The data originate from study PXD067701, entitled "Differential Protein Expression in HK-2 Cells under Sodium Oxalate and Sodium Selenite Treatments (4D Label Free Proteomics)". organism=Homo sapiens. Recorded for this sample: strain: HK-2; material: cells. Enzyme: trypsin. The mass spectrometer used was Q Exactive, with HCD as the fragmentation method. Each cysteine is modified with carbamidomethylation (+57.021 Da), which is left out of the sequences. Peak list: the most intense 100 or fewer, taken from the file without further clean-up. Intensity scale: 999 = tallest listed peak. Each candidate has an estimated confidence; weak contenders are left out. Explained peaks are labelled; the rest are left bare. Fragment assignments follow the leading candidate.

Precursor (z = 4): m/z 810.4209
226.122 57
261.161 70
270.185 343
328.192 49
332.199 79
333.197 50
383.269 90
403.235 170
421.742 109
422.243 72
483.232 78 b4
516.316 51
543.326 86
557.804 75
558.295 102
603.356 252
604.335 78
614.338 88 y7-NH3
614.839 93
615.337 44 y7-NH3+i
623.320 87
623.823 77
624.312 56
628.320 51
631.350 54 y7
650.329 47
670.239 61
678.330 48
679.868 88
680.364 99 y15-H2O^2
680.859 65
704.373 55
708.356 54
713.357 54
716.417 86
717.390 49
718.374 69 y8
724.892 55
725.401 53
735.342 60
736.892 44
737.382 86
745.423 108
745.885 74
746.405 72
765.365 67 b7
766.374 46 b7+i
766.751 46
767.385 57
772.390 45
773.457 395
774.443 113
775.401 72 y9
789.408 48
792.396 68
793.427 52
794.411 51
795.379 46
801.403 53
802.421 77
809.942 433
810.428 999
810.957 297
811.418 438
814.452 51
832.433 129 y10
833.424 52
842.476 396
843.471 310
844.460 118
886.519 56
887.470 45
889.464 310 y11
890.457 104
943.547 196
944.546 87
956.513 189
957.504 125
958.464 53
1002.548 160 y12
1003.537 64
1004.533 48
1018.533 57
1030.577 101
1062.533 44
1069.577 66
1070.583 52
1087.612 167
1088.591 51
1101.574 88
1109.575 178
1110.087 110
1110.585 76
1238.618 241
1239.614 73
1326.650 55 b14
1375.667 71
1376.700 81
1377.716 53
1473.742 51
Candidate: QEPQPQGPPPAAGAVASYDYLVIGGGSGGLASAR (tentative)
Neutral mass: 3237.654 Da